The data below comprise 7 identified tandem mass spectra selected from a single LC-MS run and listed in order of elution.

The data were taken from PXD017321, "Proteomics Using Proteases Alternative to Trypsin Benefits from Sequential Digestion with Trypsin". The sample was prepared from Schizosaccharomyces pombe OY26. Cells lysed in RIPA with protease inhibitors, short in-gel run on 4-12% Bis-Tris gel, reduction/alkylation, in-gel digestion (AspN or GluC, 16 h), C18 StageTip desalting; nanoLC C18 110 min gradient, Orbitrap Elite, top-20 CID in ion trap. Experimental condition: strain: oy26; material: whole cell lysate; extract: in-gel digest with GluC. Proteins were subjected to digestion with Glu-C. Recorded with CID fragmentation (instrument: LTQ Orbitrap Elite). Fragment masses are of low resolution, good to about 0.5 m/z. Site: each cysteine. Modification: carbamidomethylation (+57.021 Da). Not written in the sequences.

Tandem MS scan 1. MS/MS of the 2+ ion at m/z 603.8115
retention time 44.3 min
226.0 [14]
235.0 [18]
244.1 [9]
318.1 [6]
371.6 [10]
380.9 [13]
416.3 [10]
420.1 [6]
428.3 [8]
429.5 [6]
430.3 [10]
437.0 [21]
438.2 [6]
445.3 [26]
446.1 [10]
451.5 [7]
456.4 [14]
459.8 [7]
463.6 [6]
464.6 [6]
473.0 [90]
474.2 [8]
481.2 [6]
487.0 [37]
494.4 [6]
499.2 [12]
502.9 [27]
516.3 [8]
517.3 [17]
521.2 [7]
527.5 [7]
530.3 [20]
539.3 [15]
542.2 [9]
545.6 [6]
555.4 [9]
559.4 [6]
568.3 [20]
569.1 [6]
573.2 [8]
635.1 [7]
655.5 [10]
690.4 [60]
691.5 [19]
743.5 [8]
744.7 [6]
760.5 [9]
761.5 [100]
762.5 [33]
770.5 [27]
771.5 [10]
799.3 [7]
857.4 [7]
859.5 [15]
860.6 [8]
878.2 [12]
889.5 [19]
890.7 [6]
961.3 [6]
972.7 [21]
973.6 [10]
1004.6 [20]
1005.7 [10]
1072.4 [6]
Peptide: AMDKASRVISE
Estimated probability: 99%
Protein match: Elongation factor 3 (tef3, O94489)
Identified fragments:
226.0 [14] [none]
235.0 [18] [y(2)]
244.1 [9] [none]
318.1 [6] [b(3)]
371.6 [10] [none]
380.9 [13] [b(7)++]
416.3 [10] [none]
420.1 [6] [none]
428.3 [8] [b(4)-H2O]
429.5 [6] [none]
430.3 [10] [b(8)++ or y(4)-NH3]
437.0 [21] [none]
438.2 [6] [none]
445.3 [26] [y(8)++]
446.1 [10] [none]
451.5 [7] [none]
456.4 [14] [none]
459.8 [7] [none]
463.6 [6] [none]
464.6 [6] [none]
473.0 [90] [none]
474.2 [8] [none]
481.2 [6] [none]
487.0 [37] [b(9)++]
494.4 [6] [none]
499.2 [12] [b(5)-H2O]
502.9 [27] [y(9)++]
516.3 [8] [none]
517.3 [17] [b(5)]
521.2 [7] [none]
527.5 [7] [none]
530.3 [20] [b(10)++]
539.3 [15] [none]
542.2 [9] [none]
545.6 [6] [none]
555.4 [9] [none]
559.4 [6] [none]
568.3 [20] [y(10)++]
569.1 [6] [none]
573.2 [8] [none]
635.1 [7] [none]
655.5 [10] [none]
690.4 [60] [y(6)]
691.5 [19] [y(6) M+1]
743.5 [8] [none]
744.7 [6] [none]
760.5 [9] [b(7)]
761.5 [100] [y(7)]
762.5 [33] [y(7) M+1]
770.5 [27] [none]
771.5 [10] [none]
799.3 [7] [none]
857.4 [7] [none]
859.5 [15] [b(8)]
860.6 [8] [b(8) M+1]
878.2 [12] [none]
889.5 [19] [y(8)]
890.7 [6] [y(8) M+1]
961.3 [6] [none]
972.7 [21] [b(9)]
973.6 [10] [b(9) M+1]
1004.6 [20] [y(9)]
1005.7 [10] [y(9) M+1]
1072.4 [6] [none]

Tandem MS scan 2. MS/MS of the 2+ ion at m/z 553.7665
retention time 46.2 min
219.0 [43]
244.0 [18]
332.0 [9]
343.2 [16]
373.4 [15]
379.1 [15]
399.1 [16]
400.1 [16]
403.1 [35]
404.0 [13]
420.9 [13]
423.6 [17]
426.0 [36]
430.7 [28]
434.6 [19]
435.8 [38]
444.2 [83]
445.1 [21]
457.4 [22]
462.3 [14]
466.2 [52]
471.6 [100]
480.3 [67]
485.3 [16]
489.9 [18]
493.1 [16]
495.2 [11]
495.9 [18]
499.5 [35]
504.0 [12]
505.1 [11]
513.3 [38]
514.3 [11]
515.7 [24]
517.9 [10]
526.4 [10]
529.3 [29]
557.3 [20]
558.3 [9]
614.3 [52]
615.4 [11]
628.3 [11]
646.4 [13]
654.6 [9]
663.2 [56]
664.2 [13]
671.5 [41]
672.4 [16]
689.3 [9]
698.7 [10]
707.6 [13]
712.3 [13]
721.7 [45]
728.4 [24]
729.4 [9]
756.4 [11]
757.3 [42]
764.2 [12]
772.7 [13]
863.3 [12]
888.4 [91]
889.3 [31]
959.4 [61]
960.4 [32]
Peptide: SRVTLGGGCAE
Estimated probability: 99%
Protein match: Probable T-complex protein 1 subunit beta (cct2, Q10147)
Identified fragments:
219.0 [43] [y(2)]
244.0 [18] [b(2)]
332.0 [9] [none]
343.2 [16] [b(3)]
373.4 [15] [none]
379.1 [15] [y(3)]
399.1 [16] [none]
400.1 [16] [none]
403.1 [35] [none]
404.0 [13] [none]
420.9 [13] [none]
423.6 [17] [none]
426.0 [36] [none]
430.7 [28] [none]
434.6 [19] [none]
435.8 [38] [none]
444.2 [83] [b(4)]
445.1 [21] [b(4) M+1]
457.4 [22] [none]
462.3 [14] [none]
466.2 [52] [none]
471.6 [100] [none]
480.3 [67] [b(10)++]
485.3 [16] [none]
489.9 [18] [none]
493.1 [16] [y(5)]
495.2 [11] [none]
495.9 [18] [none]
499.5 [35] [none]
504.0 [12] [none]
505.1 [11] [none]
513.3 [38] [none]
514.3 [11] [none]
515.7 [24] [none]
517.9 [10] [none]
526.4 [10] [none]
529.3 [29] [a(5)]
557.3 [20] [b(5)]
558.3 [9] [b(5) M+1]
614.3 [52] [b(6)]
615.4 [11] [b(6) M+1]
628.3 [11] [none]
646.4 [13] [none]
654.6 [9] [none]
663.2 [56] [y(7)]
664.2 [13] [y(7) M+1]
671.5 [41] [b(7)]
672.4 [16] [b(7) M+1]
689.3 [9] [none]
698.7 [10] [none]
707.6 [13] [none]
712.3 [13] [none]
721.7 [45] [none]
728.4 [24] [b(8)]
729.4 [9] [b(8) M+1]
756.4 [11] [none]
757.3 [42] [none]
764.2 [12] [y(8)]
772.7 [13] [none]
863.3 [12] [y(9)]
888.4 [91] [b(9)]
889.3 [31] [b(9) M+1]
959.4 [61] [b(10)]
960.4 [32] [b(10) M+1]

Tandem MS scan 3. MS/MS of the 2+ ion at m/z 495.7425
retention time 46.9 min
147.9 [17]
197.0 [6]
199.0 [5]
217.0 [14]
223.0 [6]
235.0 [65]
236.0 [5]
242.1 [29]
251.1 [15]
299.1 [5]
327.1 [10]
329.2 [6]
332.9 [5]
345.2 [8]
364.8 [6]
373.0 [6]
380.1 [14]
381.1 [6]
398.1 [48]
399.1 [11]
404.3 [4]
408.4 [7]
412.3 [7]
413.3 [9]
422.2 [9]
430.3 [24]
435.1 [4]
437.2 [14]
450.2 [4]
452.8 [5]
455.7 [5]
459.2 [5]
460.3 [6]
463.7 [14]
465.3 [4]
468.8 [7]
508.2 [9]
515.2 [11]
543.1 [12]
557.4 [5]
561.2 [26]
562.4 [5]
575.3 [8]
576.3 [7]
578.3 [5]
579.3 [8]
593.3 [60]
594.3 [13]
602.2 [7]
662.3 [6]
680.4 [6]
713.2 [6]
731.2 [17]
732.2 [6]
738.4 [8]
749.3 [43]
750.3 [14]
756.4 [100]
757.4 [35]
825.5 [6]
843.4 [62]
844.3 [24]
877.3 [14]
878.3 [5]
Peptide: LKSTYYSE
Estimated probability: 99%
Protein match: Acetyl-CoA carboxylase (cut6, P78820)
Identified fragments:
147.9 [17] [none]
197.0 [6] [none]
199.0 [5] [none]
217.0 [14] [y(2)-H2O]
223.0 [6] [none]
235.0 [65] [y(2)]
236.0 [5] [none]
242.1 [29] [b(2)]
251.1 [15] [none]
299.1 [5] [none]
327.1 [10] [none]
329.2 [6] [b(3)]
332.9 [5] [none]
345.2 [8] [none]
364.8 [6] [none]
373.0 [6] [none]
380.1 [14] [y(3)-H2O]
381.1 [6] [none]
398.1 [48] [y(3)]
399.1 [11] [y(3) M+1]
404.3 [4] [none]
408.4 [7] [none]
412.3 [7] [b(4)-H2O]
413.3 [9] [none]
422.2 [9] [b(7)++]
430.3 [24] [b(4)]
435.1 [4] [none]
437.2 [14] [none]
450.2 [4] [none]
452.8 [5] [none]
455.7 [5] [none]
459.2 [5] [none]
460.3 [6] [none]
463.7 [14] [none]
465.3 [4] [none]
468.8 [7] [none]
508.2 [9] [none]
515.2 [11] [none]
543.1 [12] [none]
557.4 [5] [none]
561.2 [26] [y(4)]
562.4 [5] [y(4) M+1]
575.3 [8] [b(5)-H2O]
576.3 [7] [none]
578.3 [5] [none]
579.3 [8] [none]
593.3 [60] [b(5)]
594.3 [13] [b(5) M+1]
602.2 [7] [none]
662.3 [6] [y(5)]
680.4 [6] [none]
713.2 [6] [none]
731.2 [17] [y(6)-H2O]
732.2 [6] [y(6)-H2O M+1]
738.4 [8] [b(6)-H2O]
749.3 [43] [y(6)]
750.3 [14] [y(6) M+1]
756.4 [100] [b(6)]
757.4 [35] [b(6) M+1]
825.5 [6] [b(7)-H2O]
843.4 [62] [b(7)]
844.3 [24] [b(7) M+1]
877.3 [14] [y(7)]
878.3 [5] [y(7) M+1]

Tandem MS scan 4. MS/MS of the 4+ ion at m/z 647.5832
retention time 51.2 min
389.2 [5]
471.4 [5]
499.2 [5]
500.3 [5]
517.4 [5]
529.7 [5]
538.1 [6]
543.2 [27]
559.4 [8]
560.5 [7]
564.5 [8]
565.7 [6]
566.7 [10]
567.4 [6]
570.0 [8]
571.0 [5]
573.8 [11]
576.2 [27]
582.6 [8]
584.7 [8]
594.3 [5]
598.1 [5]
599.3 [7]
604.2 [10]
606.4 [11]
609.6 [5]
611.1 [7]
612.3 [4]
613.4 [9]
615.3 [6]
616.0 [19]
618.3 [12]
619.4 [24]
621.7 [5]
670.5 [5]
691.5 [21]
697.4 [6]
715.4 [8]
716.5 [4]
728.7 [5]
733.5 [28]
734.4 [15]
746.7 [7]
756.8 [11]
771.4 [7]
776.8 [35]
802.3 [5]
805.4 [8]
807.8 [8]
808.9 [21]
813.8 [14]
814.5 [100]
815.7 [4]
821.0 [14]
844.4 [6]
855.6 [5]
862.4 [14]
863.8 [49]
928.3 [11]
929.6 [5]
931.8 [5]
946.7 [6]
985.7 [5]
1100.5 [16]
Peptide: KLVGKNPAEKEDTTDVEDTQKLE
Estimated probability: 90%
Protein match: Uncharacterized protein C13E7.07 (SPBC13E7.07, Q9P6R3)
Identified fragments:
389.2 [5] [y(3)]
471.4 [5] [none]
499.2 [5] [none]
500.3 [5] [none]
517.4 [5] [y(4)]
529.7 [5] [none]
538.1 [6] [none]
543.2 [27] [b(15)+++]
559.4 [8] [none]
560.5 [7] [none]
564.5 [8] [none]
565.7 [6] [none]
566.7 [10] [none]
567.4 [6] [none]
570.0 [8] [none]
571.0 [5] [none]
573.8 [11] [none]
576.2 [27] [b(16)+++]
582.6 [8] [none]
584.7 [8] [none]
594.3 [5] [none]
598.1 [5] [b(11)++]
599.3 [7] [none]
604.2 [10] [none]
606.4 [11] [none]
609.6 [5] [none]
611.1 [7] [none]
612.3 [4] [none]
613.4 [9] [none]
615.3 [6] [none]
616.0 [19] [none]
618.3 [12] [y(5)]
619.4 [24] [b(17)+++]
621.7 [5] [none]
670.5 [5] [none]
691.5 [21] [none]
697.4 [6] [none]
715.4 [8] [y(6)-H2O]
716.5 [4] [none]
728.7 [5] [none]
733.5 [28] [y(6)]
734.4 [15] [y(6) M+1]
746.7 [7] [none]
756.8 [11] [b(14)++]
771.4 [7] [none]
776.8 [35] [b(21)+++]
802.3 [5] [none]
805.4 [8] [none]
807.8 [8] [none]
808.9 [21] [none]
813.8 [14] [none]
814.5 [100] [none]
815.7 [4] [none]
821.0 [14] [none]
844.4 [6] [none]
855.6 [5] [none]
862.4 [14] [y(7)]
863.8 [49] [b(16)++]
928.3 [11] [b(17)++]
929.6 [5] [none]
931.8 [5] [none]
946.7 [6] [none]
985.7 [5] [b(18)++]
1100.5 [16] [b(20)++]

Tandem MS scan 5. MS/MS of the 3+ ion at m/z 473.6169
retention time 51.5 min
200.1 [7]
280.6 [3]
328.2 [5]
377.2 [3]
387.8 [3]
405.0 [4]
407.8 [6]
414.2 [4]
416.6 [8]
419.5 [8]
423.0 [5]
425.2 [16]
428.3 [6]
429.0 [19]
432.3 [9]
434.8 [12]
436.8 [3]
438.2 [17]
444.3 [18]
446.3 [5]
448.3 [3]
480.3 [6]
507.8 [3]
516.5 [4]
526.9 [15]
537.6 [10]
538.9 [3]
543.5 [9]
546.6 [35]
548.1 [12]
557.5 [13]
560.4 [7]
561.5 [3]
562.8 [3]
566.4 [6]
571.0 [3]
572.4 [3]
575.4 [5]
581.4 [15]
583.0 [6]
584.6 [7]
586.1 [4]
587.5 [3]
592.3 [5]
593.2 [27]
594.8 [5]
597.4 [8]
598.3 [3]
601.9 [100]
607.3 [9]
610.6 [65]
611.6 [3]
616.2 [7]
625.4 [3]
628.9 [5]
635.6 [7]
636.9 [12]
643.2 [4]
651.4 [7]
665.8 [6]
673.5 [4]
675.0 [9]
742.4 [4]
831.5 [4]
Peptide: AKQFLGTLKKDVA
Estimated probability: 99%
Identified fragments:
200.1 [7] [b(2)]
280.6 [3] [none]
328.2 [5] [b(3)]
377.2 [3] [none]
387.8 [3] [y(7)++]
405.0 [4] [none]
407.8 [6] [none]
414.2 [4] [none]
416.6 [8] [y(8)++]
419.5 [8] [none]
423.0 [5] [none]
425.2 [16] [none]
428.3 [6] [none]
429.0 [19] [none]
432.3 [9] [y(4)]
434.8 [12] [none]
436.8 [3] [none]
438.2 [17] [none]
444.3 [18] [b(12)+++ or y(12)-H2O+++]
446.3 [5] [none]
448.3 [3] [none]
480.3 [6] [none]
507.8 [3] [none]
516.5 [4] [none]
526.9 [15] [none]
537.6 [10] [none]
538.9 [3] [none]
543.5 [9] [none]
546.6 [35] [y(10)++]
548.1 [12] [none]
557.5 [13] [none]
560.4 [7] [y(5)]
561.5 [3] [y(5) M+1]
562.8 [3] [none]
566.4 [6] [none]
571.0 [3] [none]
572.4 [3] [none]
575.4 [5] [none]
581.4 [15] [none]
583.0 [6] [none]
584.6 [7] [none]
586.1 [4] [none]
587.5 [3] [none]
592.3 [5] [none]
593.2 [27] [none]
594.8 [5] [none]
597.4 [8] [none]
598.3 [3] [none]
601.9 [100] [none]
607.3 [9] [none]
610.6 [65] [y(11)++]
611.6 [3] [none]
616.2 [7] [none]
625.4 [3] [none]
628.9 [5] [none]
635.6 [7] [none]
636.9 [12] [none]
643.2 [4] [none]
651.4 [7] [none]
665.8 [6] [none]
673.5 [4] [y(6)]
675.0 [9] [none]
742.4 [4] [none]
831.5 [4] [y(8)]

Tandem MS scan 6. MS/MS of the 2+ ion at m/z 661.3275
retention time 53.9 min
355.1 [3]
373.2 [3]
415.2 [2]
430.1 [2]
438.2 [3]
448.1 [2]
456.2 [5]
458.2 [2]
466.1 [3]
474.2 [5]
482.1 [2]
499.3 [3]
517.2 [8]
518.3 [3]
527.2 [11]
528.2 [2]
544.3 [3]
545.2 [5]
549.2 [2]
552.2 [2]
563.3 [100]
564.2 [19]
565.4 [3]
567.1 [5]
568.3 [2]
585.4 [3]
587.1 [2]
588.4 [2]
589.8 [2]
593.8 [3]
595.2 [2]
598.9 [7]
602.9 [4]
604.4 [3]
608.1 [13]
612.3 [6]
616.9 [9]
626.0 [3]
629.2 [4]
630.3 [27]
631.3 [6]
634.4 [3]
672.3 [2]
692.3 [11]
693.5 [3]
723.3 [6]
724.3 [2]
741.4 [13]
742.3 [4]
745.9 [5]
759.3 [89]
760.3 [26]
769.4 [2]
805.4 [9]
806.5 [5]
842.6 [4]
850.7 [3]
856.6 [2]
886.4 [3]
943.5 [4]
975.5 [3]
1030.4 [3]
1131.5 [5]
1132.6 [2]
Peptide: SKDSVLEPSSTTA
Estimated probability: 99%
Protein match: Protein pim1 (pim1, P28745)
Identified fragments:
355.1 [3] [none]
373.2 [3] [none]
415.2 [2] [none]
430.1 [2] [none]
438.2 [3] [none]
448.1 [2] [y(5)-H2O]
456.2 [5] [none]
458.2 [2] [none]
466.1 [3] [y(5)]
474.2 [5] [none]
482.1 [2] [none]
499.3 [3] [b(5)-H2O]
517.2 [8] [b(5)]
518.3 [3] [b(5) M+1]
527.2 [11] [none]
528.2 [2] [none]
544.3 [3] [none]
545.2 [5] [y(6)-H2O]
549.2 [2] [none]
552.2 [2] [none]
563.3 [100] [y(6)]
564.2 [19] [y(6) M+1]
565.4 [3] [none]
567.1 [5] [none]
568.3 [2] [none]
585.4 [3] [none]
587.1 [2] [none]
588.4 [2] [none]
589.8 [2] [none]
593.8 [3] [none]
595.2 [2] [none]
598.9 [7] [none]
602.9 [4] [none]
604.4 [3] [none]
608.1 [13] [none]
612.3 [6] [b(6)-H2O]
616.9 [9] [b(12)++]
626.0 [3] [none]
629.2 [4] [none]
630.3 [27] [b(6)]
631.3 [6] [b(6) M+1]
634.4 [3] [none]
672.3 [2] [none]
692.3 [11] [y(7)]
693.5 [3] [y(7) M+1]
723.3 [6] [none]
724.3 [2] [none]
741.4 [13] [b(7)-H2O]
742.3 [4] [none]
745.9 [5] [none]
759.3 [89] [b(7)]
760.3 [26] [b(7) M+1]
769.4 [2] [none]
805.4 [9] [y(8)]
806.5 [5] [y(8) M+1]
842.6 [4] [none]
850.7 [3] [none]
856.6 [2] [none]
886.4 [3] [y(9)-H2O]
943.5 [4] [b(9)]
975.5 [3] [none]
1030.4 [3] [b(10)]
1131.5 [5] [b(11)]
1132.6 [2] [b(11) M+1]

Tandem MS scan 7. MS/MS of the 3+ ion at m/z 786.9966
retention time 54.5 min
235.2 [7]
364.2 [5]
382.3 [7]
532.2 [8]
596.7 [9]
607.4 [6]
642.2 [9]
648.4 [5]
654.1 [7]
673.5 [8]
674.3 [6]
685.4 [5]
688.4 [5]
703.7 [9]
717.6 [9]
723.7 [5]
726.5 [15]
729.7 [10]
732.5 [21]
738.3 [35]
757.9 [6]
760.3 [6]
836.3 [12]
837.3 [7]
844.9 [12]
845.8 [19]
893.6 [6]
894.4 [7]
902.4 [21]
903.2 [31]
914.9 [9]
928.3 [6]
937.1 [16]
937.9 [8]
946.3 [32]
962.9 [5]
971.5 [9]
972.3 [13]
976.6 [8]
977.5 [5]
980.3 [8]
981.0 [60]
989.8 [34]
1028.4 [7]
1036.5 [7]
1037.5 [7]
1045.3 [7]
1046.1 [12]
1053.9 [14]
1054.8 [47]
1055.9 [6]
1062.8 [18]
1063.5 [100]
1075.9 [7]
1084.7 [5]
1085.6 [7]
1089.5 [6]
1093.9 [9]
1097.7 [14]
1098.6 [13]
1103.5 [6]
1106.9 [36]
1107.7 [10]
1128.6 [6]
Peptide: (+42.01)-MDNENNKNTKNSQQDSSFSE
Estimated probability: 99%
Protein match: Glycylpeptide N-tetradecanoyltransferase (nmt1, O43010)
Identified fragments:
235.2 [7] [y(2)]
364.2 [5] [y(3)-H2O]
382.3 [7] [y(3)]
532.2 [8] [b(4)]
596.7 [9] [none]
607.4 [6] [none]
642.2 [9] [none]
648.4 [5] [none]
654.1 [7] [none]
673.5 [8] [b(11)++]
674.3 [6] [none]
685.4 [5] [none]
688.4 [5] [none]
703.7 [9] [none]
717.6 [9] [none]
723.7 [5] [none]
726.5 [15] [none]
729.7 [10] [y(19)+++]
732.5 [21] [none]
738.3 [35] [b(19)+++]
757.9 [6] [none]
760.3 [6] [b(6)]
836.3 [12] [none]
837.3 [7] [none]
844.9 [12] [b(14)++]
845.8 [19] [none]
893.6 [6] [none]
894.4 [7] [none]
902.4 [21] [b(15)++]
903.2 [31] [none]
914.9 [9] [y(16)++]
928.3 [6] [none]
937.1 [16] [b(16)-H2O++]
937.9 [8] [none]
946.3 [32] [b(16)++]
962.9 [5] [none]
971.5 [9] [none]
972.3 [13] [none]
976.6 [8] [none]
977.5 [5] [none]
980.3 [8] [none]
981.0 [60] [none]
989.8 [34] [b(17)++]
1028.4 [7] [none]
1036.5 [7] [none]
1037.5 [7] [none]
1045.3 [7] [none]
1046.1 [12] [none]
1053.9 [14] [b(18)-H2O++]
1054.8 [47] [none]
1055.9 [6] [none]
1062.8 [18] [b(18)++]
1063.5 [100] [none]
1075.9 [7] [none]
1084.7 [5] [none]
1085.6 [7] [none]
1089.5 [6] [none]
1093.9 [9] [y(19)++]
1097.7 [14] [b(19)-H2O++]
1098.6 [13] [none]
1103.5 [6] [b(9)]
1106.9 [36] [b(19)++]
1107.7 [10] [none]
1128.6 [6] [y(10)]